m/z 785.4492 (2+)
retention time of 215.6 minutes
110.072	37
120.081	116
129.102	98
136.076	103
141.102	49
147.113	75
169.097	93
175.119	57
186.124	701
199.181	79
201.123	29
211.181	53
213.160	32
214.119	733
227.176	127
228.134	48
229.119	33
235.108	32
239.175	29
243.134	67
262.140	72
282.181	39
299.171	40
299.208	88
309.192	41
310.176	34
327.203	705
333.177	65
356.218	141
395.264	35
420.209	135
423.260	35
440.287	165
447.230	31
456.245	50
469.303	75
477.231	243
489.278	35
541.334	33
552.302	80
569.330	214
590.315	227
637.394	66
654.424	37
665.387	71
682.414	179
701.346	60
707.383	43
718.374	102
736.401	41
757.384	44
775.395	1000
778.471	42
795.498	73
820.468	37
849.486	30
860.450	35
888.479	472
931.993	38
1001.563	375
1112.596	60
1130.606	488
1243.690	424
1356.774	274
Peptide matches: {"NVLLELLGQLGSADK": 0.99}
Mods: none | Formula: C69H120N18O23 | Error: +4.1 ppm | Backbone bonds with an ion: 13 of 14 | Observed mass: 1568.884 Da | Stretches of unproven order: N1-V2
Interpreted peaks: y8 775.395, b2 214.119, b3 327.203, a2 186.124, y11 1130.606, y9 888.479, y12 1243.690, y10 1001.563, y13 1356.774, y5 477.231, y6 590.315, b5 569.330, b6 682.414, b4 440.287, int(LLE) 356.218, y4 420.209, int(LL) 227.176, y7 718.374, y1-H2O 129.102, a3 299.208, b5-NH3 552.302, int(LL-CO) 199.181, y1 147.113, int(LLEL) 469.303, b7 795.498, y2 262.140, b6-NH3 665.387, int(LE) 243.134, y3 333.177, y7-NH3 701.346, y11-H2O 1112.596, y8-H2O 757.384, b7-NH3 778.471, b3-H2O 309.192, int(LGQ) 299.171, b4-NH3 423.260, b3-NH3 310.176, a5 541.334, int(VL) 213.160

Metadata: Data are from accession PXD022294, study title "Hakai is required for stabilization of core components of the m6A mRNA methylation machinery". The specimen is from Drosophila melanogaster. The sample: strain: S2R+; material: cells; genotype: control knockdown (lacZ dsRNA). Proteins were digested with trypsin. Run on Q Exactive Plus, fragmented with HCD.